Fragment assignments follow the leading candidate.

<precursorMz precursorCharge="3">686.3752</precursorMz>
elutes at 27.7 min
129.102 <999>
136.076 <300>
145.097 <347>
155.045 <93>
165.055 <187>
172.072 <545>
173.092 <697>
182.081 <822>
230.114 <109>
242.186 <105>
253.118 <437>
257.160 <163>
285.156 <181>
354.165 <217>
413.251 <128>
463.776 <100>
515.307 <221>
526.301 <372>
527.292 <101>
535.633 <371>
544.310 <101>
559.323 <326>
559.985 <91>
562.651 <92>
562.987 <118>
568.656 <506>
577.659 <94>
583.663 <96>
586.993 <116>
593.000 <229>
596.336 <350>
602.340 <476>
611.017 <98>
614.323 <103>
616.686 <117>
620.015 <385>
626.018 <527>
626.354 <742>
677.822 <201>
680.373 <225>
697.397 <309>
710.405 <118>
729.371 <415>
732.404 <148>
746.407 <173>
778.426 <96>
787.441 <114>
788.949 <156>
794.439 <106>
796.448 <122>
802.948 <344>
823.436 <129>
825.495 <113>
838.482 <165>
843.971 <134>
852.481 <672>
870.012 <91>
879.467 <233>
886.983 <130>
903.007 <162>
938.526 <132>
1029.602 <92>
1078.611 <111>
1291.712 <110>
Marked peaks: {"y1 +Y": 182.08, "y2 +A": 253.12, "y3 +T": 354.17, "y16^2": 886.98, "b2 +GN": 172.07, "b3 +I": 285.16, "b4 +K": 413.25, "b5 +N": 527.29, "b6 +V": 626.35, "b7 +A": 697.40, "b8 +K": 825.50, "b9^2 +T": 463.78, "b14^2": 746.41, "b15^2 +L": 802.95, "b16^2 +V": 852.48, "b17^2 +T": 903.01, "b18^2 +A": 938.53, "b2-17": 155.05, "b15-17^2": 794.44, "b16-17^2": 843.97, "a3": 257.16, "p-18^3": 680.37, "Y immonium": 136.08}
Call: GNIKNVAKTANKDHLVTAY, probability 99%
PTMs: none; Precursor error: -1.3 ppm; Intensity explained: 40%; Backbone bonds with an ion: 13 of 18; Protein: Peptidyl-prolyl cis-trans isomerase FKBP3 (FKBP3, Q00688); Residues: 45-63; Observed mass: 2056.104 Da

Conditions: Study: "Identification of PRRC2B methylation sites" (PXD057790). Organism of origin: Homo sapiens. Experimental condition: strain: HEK 293T; extract: chymotrypsin digest. Protein cleavage by chymotrypsin. Spectra were recorded on Q Exactive using HCD fragmentation.